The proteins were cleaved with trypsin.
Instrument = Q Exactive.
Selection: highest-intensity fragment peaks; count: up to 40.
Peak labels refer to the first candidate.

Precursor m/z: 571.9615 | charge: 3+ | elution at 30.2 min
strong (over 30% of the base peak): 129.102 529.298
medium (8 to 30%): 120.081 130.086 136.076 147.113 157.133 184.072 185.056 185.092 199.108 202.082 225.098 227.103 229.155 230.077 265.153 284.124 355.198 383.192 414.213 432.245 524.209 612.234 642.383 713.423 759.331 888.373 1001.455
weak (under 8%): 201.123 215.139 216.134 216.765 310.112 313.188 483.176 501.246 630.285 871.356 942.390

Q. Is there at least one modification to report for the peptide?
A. No.

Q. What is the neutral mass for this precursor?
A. First m/z − 1.00728, then × 3: 1712.863 Da.

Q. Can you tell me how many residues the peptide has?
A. A total of 15 residues.

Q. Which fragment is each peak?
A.
147.11  y1+
432.25  y4+
529.30  y5+
265.15  y5++
642.38  y6+
713.42  y7+
414.21  b3+
501.25  b4+
630.29  b5+
759.33  b6+
888.37  b7+
1001.46  b8+
129.10  y1-H2O+
130.09  y1-NH3+
229.16  y2-NH3+
199.11  internal-PE-CO
225.10  internal-HS
227.10  internal-PE
284.12  internal-PEG
383.19  internal-PEGV
136.08  immonium Y

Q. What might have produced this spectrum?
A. YIHSEEELAIPEGVK
How sure: 99%